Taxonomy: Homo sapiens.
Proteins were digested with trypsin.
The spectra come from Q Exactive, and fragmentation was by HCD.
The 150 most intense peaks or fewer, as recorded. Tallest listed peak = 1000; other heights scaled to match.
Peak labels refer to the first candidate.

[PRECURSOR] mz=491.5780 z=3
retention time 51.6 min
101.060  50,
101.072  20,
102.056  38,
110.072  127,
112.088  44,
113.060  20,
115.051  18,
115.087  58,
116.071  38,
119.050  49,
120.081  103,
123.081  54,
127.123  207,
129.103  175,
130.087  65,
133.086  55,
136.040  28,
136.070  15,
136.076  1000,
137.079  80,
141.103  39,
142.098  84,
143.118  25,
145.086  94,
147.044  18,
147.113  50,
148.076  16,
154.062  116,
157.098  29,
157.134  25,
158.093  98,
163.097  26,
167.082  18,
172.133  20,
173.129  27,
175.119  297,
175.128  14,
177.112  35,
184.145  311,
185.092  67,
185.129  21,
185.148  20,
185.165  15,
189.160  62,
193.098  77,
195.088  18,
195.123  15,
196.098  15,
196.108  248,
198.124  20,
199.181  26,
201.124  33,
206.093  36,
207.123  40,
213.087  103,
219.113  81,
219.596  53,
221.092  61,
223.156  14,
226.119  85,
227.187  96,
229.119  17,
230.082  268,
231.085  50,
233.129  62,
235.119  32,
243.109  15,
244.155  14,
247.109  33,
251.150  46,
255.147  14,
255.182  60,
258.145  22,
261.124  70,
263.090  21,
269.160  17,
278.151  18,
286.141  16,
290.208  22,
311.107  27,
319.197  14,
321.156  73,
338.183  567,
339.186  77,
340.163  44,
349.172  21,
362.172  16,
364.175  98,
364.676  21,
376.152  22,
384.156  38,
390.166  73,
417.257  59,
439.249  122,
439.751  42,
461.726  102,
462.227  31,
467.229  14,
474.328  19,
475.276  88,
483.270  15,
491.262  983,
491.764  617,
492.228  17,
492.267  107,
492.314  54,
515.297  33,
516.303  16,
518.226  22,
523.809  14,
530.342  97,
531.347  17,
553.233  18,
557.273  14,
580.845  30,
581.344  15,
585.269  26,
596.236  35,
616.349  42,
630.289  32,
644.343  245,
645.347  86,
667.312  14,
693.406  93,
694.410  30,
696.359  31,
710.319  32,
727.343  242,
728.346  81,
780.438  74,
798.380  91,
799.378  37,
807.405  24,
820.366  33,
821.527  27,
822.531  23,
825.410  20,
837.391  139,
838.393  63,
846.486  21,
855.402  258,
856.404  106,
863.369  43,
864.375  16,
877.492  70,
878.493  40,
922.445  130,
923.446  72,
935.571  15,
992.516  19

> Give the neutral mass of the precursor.
Neutral mass = 3 × (m/z − 1.00728) = 1471.712 Da.

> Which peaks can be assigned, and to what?
175.12 y1, 417.26 y2, 530.34 y3, 693.41 y4, 780.44 y5, 877.49 y6, 439.25 y6^2+, 992.52 y7, 221.09 b2, 384.16 b3, 596.24 b5, 158.09 y1-17, 193.10 a2, 376.15 int. YPD, 112.09 imm. R-17, 136.08 imm. Y, 137.08 imm. Y M+1, 439.75 y6^2+ M+1, 531.35 y3 M+1, 694.41 y4 M+1, 878.49 y6 M+1

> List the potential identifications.
YGYPDPSYLK(+114.04)R 0.99

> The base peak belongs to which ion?
What appears at m/z 136.076 is imm. Y, namely the immonium ion of tyrosine.

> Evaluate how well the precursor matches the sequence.
The deviation from the calculated m/z of 491.5771 is +1.8 ppm.

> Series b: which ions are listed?
b2, b3 and b5.

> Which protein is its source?
E3 ubiquitin-protein ligase DTX3L (DTX3L, Q8TDB6), residues 719 to 729.